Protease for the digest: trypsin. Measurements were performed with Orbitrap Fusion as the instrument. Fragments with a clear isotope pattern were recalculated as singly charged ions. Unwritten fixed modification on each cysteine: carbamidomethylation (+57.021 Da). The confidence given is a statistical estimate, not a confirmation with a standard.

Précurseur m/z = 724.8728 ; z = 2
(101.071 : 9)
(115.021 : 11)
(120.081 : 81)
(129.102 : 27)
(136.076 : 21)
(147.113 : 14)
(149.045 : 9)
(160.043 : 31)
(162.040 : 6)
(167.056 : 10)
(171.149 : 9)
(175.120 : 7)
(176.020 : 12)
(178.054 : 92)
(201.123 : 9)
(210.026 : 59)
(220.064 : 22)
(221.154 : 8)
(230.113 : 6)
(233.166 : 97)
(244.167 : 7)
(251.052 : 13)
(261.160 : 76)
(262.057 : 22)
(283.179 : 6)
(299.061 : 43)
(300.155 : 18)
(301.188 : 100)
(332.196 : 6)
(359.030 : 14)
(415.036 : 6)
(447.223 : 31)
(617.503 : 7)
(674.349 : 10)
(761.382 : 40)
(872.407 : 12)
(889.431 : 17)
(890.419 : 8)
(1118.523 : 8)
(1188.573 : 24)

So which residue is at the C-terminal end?
Lysine [K].

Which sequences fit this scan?
- FLADIQSGSTQPGK [99%]

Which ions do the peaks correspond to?
301.188: y_3+, 233.166: a_2+, 120.081: imm F, 261.160: b_2+, 761.382: y_8+, 447.223: b_4+, 129.102: y_1-H2O+, 1188.573: y_12+, 300.155: internal-LAD, 889.431: y_9+, 147.113: y_1+, 872.407: y_9-NH3+, 674.349: y_7+, 101.071: imm Q, 283.179: y_3-H2O+, 230.113: internal-TQ, 332.196: b_3+

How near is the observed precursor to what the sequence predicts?
+0.2 ppm, based on a calculated m/z of 724.8726.